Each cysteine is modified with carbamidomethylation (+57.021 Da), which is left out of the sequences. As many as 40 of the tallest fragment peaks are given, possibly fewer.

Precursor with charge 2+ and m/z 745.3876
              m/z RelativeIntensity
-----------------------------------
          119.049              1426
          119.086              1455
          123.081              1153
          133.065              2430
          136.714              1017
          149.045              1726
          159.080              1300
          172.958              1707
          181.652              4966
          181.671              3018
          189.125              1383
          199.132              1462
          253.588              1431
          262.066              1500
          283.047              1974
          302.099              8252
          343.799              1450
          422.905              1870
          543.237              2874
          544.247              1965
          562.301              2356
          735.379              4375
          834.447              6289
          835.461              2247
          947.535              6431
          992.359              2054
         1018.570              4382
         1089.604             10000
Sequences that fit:
- DDAVAAIVAW(kyn)IADR - 0.35
Precursor neutral mass: 1488.761 Da
What each peak is:
b3: 302.10
b6: 543.24
y6: 735.38
y7: 834.45
y8: 947.54
y9: 1018.57
y10: 1089.60

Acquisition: The sample was taken from Mycobacterium tuberculosis H37Rv. Digestion: trypsin. Mass spectrometer: Orbitrap Eclipse.